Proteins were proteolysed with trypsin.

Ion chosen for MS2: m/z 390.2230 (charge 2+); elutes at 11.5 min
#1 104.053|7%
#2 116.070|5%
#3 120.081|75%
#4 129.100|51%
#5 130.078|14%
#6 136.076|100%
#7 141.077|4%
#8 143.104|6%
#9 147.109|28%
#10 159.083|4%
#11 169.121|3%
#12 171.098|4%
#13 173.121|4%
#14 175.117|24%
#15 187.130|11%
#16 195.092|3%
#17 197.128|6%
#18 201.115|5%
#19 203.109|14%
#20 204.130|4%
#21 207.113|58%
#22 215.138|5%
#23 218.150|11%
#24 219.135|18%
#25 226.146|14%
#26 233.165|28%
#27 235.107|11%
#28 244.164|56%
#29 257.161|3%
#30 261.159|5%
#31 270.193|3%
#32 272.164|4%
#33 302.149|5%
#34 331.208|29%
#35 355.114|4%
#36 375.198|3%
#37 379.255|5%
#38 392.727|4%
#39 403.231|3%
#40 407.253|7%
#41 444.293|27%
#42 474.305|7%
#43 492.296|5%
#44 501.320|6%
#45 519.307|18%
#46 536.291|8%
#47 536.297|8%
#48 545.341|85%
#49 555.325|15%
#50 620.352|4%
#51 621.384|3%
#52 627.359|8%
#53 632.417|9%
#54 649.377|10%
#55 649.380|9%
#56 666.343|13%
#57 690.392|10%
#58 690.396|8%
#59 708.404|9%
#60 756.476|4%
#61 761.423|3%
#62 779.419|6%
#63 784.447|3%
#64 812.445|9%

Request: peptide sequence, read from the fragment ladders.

Charge 2+ and m/z 390.2230 put the neutral mass of the precursor at 778.431 Da.

y ions read from the C-terminal end; the starting point is water plus a proton (19.018):
y1 175.117: +156.099 = R
y? 331.208: +156.091 = maybe R, or G + V; order not shown
y? 444.293: +113.085 = L/I
y? 545.341: +101.048 = T
y? 708.404: +163.063 = Y
MH+ minus the last y ion: 71.03 = A

Partial sequence: AYTL{156.091}R. Leu and Ile weigh the same, so both are written L.

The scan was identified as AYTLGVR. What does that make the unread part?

GV weighs 156.090, for the gap of 156.091.
Its calculated mass is 778.434 Da, and the precursor gives 778.431.

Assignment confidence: almost certain
Fragment assignments: 175.117 (y1+), 331.208 (y3+), 444.293 (y4+), 545.341 (y5+), 708.404 (y6+), 235.107 (b2+), 257.161 (y2-NH3+), 690.392 (y6-H2O+), 207.113 (a2+), 136.076 (imm(Y))